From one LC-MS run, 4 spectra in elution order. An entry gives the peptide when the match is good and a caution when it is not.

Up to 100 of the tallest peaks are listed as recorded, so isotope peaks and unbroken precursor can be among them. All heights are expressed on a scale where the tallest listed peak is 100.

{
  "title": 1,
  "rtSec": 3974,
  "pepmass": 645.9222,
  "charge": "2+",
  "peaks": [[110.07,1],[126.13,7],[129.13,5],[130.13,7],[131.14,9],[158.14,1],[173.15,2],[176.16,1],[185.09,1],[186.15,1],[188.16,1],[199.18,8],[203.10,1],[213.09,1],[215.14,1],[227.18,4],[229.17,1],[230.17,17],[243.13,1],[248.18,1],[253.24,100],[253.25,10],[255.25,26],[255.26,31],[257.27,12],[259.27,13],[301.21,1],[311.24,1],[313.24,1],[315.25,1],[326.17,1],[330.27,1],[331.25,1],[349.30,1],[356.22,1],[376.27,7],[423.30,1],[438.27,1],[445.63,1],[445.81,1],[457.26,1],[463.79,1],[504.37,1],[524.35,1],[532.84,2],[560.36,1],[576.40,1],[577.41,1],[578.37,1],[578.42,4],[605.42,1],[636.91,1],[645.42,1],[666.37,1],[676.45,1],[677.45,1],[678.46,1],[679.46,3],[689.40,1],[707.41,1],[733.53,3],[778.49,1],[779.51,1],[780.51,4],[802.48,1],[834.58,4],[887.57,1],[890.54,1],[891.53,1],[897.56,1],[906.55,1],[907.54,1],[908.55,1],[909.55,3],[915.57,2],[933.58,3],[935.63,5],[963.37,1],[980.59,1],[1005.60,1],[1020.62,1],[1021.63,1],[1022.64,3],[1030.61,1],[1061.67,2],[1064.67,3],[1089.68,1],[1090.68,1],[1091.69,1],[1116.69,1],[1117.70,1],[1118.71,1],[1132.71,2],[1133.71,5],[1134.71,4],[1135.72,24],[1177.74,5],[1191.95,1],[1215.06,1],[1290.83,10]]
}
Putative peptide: LLETTK(tmt)K(tmt) (high)
Theoretical neutral mass: 1289.8324 Da; Bond coverage: 5 of 6
Labelled peaks: 376.27 [y1] | 733.53 [y2] | 834.58 [y3] | 935.63 [y4] | 1064.67 [y5] | 532.84 [y5(2+)] | 227.18 [b2] | 356.22 [b3] | 457.26 [b4] | 915.57 [b6] | 897.56 [b6-18] | 199.18 [a2] | 887.57 [a6] | 636.91 [precursor-18(2+)] | 1290.83 [precursor] | 230.17 [whole tag] | 126.13 [reporter] | 129.13 [reporter] | 130.13 [reporter] | 131.14 [reporter]

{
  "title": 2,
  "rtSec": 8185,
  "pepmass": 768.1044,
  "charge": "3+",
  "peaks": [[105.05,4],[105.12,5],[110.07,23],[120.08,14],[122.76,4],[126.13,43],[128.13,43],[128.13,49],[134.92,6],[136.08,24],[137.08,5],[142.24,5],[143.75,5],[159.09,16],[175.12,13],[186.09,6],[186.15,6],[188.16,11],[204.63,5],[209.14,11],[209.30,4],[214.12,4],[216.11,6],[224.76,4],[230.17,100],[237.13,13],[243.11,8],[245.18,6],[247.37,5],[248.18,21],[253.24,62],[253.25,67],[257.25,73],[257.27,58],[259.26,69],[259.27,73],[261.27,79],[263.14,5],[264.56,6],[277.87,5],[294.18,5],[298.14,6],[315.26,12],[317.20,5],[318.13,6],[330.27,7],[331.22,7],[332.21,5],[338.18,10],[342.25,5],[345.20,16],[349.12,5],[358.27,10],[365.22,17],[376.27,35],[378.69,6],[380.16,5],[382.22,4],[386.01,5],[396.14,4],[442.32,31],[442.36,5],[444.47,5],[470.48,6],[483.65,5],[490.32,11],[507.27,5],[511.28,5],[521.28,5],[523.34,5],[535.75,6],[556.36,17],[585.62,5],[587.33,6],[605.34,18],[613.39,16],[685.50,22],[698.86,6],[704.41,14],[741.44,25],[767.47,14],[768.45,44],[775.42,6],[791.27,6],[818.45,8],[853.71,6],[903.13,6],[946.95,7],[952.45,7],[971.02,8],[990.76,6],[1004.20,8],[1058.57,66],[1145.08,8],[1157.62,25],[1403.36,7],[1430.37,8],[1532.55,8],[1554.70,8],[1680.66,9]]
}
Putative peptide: (tmt)-IVNGQTTDVILTNVN(deam)NK(tmt) (moderate) or (tmt)-IVNGQTTDVILTNVNN(deam)K(tmt) (very low)
Organism: Mytilus galloprovincialis
Labelled peaks under the best match: 376.27 [y1] | 490.32 [y2] | 605.34 [y3] | 704.41 [y4] | 818.45 [y5] | 442.32 [b2] | 556.36 [b3] | 613.39 [b4] | 741.44 [b5] | 1058.57 [b8] | 358.27 [y1-18] | 587.33 [y3-18] | 315.26 [a1] | 230.17 [whole tag] | 126.13 [reporter] | 128.13 [reporter] | 128.13 [reporter]

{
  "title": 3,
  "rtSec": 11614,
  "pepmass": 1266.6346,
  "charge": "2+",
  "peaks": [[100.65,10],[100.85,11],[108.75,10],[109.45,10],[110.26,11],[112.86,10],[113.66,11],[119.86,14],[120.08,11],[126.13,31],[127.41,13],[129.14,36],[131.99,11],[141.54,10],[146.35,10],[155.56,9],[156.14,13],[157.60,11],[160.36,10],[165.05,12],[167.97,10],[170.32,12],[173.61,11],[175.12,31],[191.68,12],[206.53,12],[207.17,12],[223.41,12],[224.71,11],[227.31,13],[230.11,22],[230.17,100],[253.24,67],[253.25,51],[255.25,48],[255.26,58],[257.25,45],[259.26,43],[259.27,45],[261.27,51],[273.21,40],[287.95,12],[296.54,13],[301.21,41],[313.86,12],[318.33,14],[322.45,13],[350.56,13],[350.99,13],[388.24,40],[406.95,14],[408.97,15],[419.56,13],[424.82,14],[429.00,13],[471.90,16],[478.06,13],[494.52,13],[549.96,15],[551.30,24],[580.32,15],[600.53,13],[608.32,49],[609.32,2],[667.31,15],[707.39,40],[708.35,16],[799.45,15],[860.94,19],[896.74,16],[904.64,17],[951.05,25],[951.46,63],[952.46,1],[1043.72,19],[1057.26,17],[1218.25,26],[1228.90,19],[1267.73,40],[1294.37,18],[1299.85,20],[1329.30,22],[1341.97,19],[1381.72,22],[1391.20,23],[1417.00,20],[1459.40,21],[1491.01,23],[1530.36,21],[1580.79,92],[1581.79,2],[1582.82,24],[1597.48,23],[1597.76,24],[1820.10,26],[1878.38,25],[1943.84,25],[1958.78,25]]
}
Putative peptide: (tmt)-ASYGVEDAEFAITQLAQTTMR with an M+1 precursor (high)
Theoretical neutral mass: 2530.2576 Da; Bond coverage: 7 of 20
Labelled peaks: 175.12 [y1] | 1580.79 [y14] | 301.21 [b1] | 388.24 [b2] | 551.30 [b3] | 608.32 [b4] | 707.39 [b5] | 951.46 [b7] | 273.21 [a1] | 580.32 [a4] | 120.08 [Imm-F] | 230.17 [whole tag] | 126.13 [reporter] | 129.14 [reporter] | 609.32 [b4 iso1] | 952.46 [b7 iso1] | 1581.79 [y14 iso1]

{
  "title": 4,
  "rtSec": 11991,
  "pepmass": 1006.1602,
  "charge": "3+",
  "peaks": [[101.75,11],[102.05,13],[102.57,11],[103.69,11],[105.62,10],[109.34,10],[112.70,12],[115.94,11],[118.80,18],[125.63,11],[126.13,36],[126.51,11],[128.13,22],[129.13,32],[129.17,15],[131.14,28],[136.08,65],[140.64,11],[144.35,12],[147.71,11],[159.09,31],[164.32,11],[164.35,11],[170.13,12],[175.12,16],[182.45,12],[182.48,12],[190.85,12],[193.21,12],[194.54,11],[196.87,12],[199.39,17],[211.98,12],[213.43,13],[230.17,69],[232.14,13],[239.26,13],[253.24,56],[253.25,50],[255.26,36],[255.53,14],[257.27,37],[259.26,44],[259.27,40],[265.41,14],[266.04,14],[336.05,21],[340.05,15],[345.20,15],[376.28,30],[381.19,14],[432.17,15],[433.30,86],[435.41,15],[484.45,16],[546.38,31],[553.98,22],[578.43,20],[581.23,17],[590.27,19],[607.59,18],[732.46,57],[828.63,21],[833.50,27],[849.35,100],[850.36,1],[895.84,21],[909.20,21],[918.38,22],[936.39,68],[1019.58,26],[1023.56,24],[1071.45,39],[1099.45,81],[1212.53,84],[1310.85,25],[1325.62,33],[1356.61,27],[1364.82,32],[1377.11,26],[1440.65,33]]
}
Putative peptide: (tmt)-DMNSGDSYIIDN(deam)GSQGLWTWIGK(tmt) (moderate) or (tmt)-DMNSGDSYIIDNGSQ(deam)GLWTWIGK(tmt) (very low)
Labelled peaks under the best match: 376.28 [y1] | 433.30 [y2] | 546.38 [y3] | 732.46 [y4] | 833.50 [y5] | 1019.58 [y6] | 345.20 [b1] | 590.27 [b3] | 849.35 [b6] | 936.39 [b7] | 1099.45 [b8] | 1212.53 [b9] | 1325.62 [b10] | 1440.65 [b11] | 918.38 [b7-18] | 1071.45 [a8] | 136.08 [Imm-Y] | 159.09 [Imm-W] | 230.17 [whole tag] | 126.13 [reporter] | 128.13 [reporter] | 129.13 [reporter] | 131.14 [reporter] | 850.36 [b6 iso1]

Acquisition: This one is from Mytilus galloprovincialis. The study tests how two cryoprotectants, dimethyl sulfoxide and ethylene glycol, affect Mediterranean mussel oocytes, either alone with flash freezing or followed by monitored slow freezing, against seawater controls. Oocytes from four females were split into five treatments. The 20 samples were TMT-labelled and pooled, so each run holds a mix of conditions. Recorded for this sample: material: oocytes; multiplexed conditions: seawater control, DMSO 1.5 M, ethylene glycol 1.5 M, each cryoprotectant with flash freezing or monitored slow freezing; fraction: 5. Peptides were generated by digestion with trypsin. Spectra from LTQ Orbitrap Elite.